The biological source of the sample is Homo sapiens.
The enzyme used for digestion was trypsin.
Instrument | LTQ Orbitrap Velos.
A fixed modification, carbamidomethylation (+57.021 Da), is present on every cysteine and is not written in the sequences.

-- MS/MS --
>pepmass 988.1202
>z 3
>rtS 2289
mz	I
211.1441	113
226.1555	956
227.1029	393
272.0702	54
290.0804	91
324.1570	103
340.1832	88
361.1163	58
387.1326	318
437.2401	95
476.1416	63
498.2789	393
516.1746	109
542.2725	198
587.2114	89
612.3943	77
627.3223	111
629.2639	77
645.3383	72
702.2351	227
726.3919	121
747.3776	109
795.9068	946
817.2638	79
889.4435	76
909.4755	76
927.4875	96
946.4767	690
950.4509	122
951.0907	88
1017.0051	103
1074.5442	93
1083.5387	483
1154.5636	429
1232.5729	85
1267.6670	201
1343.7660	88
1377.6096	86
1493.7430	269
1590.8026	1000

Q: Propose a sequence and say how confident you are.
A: LPECEADDGCPKPPEIAHGYVEHSVR (prob. 99%)

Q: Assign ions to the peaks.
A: b2+ (211.1441), internal PK (226.1555), internal PE (227.1029), internal EC-H2O (272.0702), internal EC (290.0804), internal PPE (324.1570), b3+ (340.1832), internal CEA (361.1163), internal PEC (387.1326), internal PPEI (437.2401), internal CEAD (476.1416), y4+ (498.2789), internal PECE (516.1746), y9++ (542.2725), internal PECEA (587.2114), y5+ (627.3223), b5+ (629.2639), internal PPEIAH (645.3383), y6+ (726.3919), y13++ (747.3776), y14++ (795.9068), y7+ (889.4435), y8+ (946.4767), y18++ (1017.0051), y9+ (1083.5387), y10+ (1154.5636), y11+ (1267.6670), y13+ (1493.7430), y14+ (1590.8026)

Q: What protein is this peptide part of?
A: Haptoglobin (HP, P00738), residues 83 to 108.